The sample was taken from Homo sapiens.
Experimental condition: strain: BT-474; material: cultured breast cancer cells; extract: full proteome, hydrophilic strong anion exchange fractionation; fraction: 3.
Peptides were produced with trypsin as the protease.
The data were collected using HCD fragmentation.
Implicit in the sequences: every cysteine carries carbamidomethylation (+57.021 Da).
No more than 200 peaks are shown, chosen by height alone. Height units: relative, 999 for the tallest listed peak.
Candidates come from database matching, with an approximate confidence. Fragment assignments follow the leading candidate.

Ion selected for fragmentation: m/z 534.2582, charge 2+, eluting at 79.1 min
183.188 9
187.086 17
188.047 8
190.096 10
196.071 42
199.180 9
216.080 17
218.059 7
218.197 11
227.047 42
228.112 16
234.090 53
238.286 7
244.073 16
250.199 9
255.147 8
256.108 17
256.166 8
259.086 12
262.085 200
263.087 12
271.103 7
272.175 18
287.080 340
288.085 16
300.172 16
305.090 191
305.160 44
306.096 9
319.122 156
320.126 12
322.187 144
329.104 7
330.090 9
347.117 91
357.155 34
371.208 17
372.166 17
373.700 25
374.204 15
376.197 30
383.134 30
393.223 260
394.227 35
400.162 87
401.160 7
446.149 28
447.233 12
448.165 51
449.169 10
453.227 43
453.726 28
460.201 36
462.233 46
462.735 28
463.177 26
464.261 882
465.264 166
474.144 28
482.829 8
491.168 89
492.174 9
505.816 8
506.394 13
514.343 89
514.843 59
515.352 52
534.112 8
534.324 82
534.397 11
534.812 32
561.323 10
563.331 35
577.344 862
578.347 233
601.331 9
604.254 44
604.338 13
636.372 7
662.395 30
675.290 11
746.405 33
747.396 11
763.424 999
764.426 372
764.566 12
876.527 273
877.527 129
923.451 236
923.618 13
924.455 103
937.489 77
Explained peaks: y2 322.187, y3 393.223, y4 464.261, y5 577.344, y6 763.424, y7 923.451, y7^2 462.233, b2 305.090, b3 491.168, b4 604.254, b5 675.290, y2-NH3 305.160, y3-NH3 376.197, y4-NH3 447.233, y6-NH3^2 373.700, b2-H2O 287.080, a3 463.177, internal-LAA 256.166, internal-WL-CO 272.175, internal-WL 300.172, internal-CW-CO 319.122, internal-CW 347.117, internal-WLA 371.208, internal-CWL 460.201, b2-H2O isotope 288.085, b2 isotope 306.096, internal-CW-CO isotope 320.126, y6-NH3^2 isotope 374.204, y3 isotope 394.227, y7^2 isotope 462.735, y4 isotope 465.264, b3 isotope 492.174, y5 isotope 578.347, y6 isotope 764.426, y7 isotope 924.455
Top hit: (carb)-TCWLAAFR, firm, 99%
Monoisotopic mass: 1066.5018 Da
Precursor error: +0.0 ppm
Bond coverage: 6 of 7
Taxon: Homo sapiens
Precursor neutral mass: 1066.502 Da
Residues the ladder does not order: F7-R8